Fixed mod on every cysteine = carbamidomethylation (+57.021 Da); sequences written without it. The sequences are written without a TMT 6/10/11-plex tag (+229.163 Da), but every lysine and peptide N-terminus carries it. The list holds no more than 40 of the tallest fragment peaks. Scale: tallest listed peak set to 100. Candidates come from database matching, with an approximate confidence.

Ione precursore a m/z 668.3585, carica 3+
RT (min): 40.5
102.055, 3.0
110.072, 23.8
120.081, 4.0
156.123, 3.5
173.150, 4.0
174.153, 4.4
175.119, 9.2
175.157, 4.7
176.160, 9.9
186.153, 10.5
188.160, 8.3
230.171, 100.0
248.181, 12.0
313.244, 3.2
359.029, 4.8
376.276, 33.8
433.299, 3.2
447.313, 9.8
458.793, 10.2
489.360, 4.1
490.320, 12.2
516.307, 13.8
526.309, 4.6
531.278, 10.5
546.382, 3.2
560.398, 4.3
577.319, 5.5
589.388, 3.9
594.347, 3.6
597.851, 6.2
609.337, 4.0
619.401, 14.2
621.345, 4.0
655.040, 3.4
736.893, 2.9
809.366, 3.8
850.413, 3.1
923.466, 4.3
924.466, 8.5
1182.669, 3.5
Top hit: WDYDKNEW(diox)K 90%
Modified residues: dioxidation on W8; Formula: C84[13C]12H138N17[15N]3O26; Theoretical neutral mass: 2002.0405 Da; Error: +6.6 ppm; Backbone bonds with an ion: 4 of 8; Source protein: Cytochrome c oxidase subunit 4 isoform 1, mitochondrial (Cox4i1, P19783); Protein positions: 160-168; Species: Mus musculus
Peak identities: 102.06: immonium E, 230.17: intact tag, 376.28: y1+, 531.28: b2+, 577.32: y2-NH3+, 594.35: y2+, 597.85: y5++, 736.89: y7++, 809.37: b4+

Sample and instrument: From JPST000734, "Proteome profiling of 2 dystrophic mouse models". The sample is from Mus musculus. Recorded for this sample: strain: C57BL/6 background; material: tibialis anterior muscle; health: mixed: healthy and Duchenne muscular dystrophy models; time: 80 weeks of age; multiplexed genotypes: wild type, mdx, mdx52 (3 mice each); fraction: IEF fraction 56. For digestion, trypsin was used. Fragment spectra were generated by HCD and measured on Q Exactive.